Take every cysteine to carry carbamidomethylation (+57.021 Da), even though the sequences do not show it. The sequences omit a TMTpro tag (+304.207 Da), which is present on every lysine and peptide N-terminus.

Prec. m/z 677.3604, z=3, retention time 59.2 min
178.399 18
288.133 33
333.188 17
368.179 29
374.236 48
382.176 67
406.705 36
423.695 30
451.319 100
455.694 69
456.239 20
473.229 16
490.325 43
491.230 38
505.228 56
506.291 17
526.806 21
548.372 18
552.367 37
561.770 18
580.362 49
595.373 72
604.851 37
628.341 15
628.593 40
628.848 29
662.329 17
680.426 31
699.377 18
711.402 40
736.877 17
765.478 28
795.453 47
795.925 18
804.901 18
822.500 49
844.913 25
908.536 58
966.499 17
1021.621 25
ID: S(ph)PGHM(ox)VILDQTK (very high)
Modifications: phosphorylation on S1 and oxidation on M5
Error: +1.4 ppm
Intensity explained: 42%
Backbone bonds with an ion: 8 of 11
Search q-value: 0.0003
Protein: SAFB-like transcription modulator (SLTM, Q9NWH9)
Residues: 553-564
Organism: Homo sapiens
Ions assigned: {"451.319": "y1", "455.694": "b5^2", "382.176": "b4^2", "908.536": "y5", "505.228": "b6^2", "795.453": "y4", "552.367": "y2", "406.705": "b5-H3PO4^2", "680.426": "y3", "1021.621": "y6", "456.239": "b6-H3PO4^2", "561.770": "b7^2", "333.188": "b4-H3PO4^2"}

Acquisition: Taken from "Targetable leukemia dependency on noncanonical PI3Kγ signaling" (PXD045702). The sample comes from Homo sapiens. Experimental condition: extract: phosphopeptide enrichment (Fe-NTA). The proteins were cleaved with trypsin. Fragmentation by HCD; spectra measured on Orbitrap Fusion Lumos.